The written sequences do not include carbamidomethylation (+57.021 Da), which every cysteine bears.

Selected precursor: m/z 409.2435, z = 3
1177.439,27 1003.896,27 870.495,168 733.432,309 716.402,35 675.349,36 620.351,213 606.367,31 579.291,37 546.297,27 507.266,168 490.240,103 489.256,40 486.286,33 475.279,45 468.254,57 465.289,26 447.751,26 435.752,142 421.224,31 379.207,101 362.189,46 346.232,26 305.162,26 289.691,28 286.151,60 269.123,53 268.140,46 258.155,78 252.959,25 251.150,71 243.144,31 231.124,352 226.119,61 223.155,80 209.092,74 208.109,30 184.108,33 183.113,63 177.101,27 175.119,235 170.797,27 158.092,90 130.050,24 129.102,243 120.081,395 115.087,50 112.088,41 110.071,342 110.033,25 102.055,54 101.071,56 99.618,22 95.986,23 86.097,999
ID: LNKHLLQGFR, 99%
Mods: none | Formula: C56H92N18O13 | Monoisotopic mass: 1224.7091 Da | Explained intensity: 67% | Order taken from the database: L1-K3, G8-F9
Ion assignments: imm(L/I) at 86.097; imm(Q) at 101.071; imm(H) at 110.071; imm(R-NH3) at 112.088; imm(F) at 120.081; y1-NH3 at 158.092; y1 at 175.119; internal-HL-CO at 223.155; internal-NK at 243.144; internal-HL at 251.150; y2-NH3 at 305.162; y3 at 379.207; y7(2+) at 435.752; b4-H2O at 475.279; y4-H2O at 489.256; y4-NH3 at 490.240; y4 at 507.266; b5 at 606.367; y5 at 620.351; y6-NH3 at 716.402; y6 at 733.432; y7 at 870.495

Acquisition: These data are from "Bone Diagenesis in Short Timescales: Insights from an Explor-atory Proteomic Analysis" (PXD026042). This sample is of Rattus rattus origin. Experimental condition: material: limb bone; extract: acid-insoluble guanidine hydrochloride extract. The sample was digested using trypsin. Source instrument: Q Exactive HF.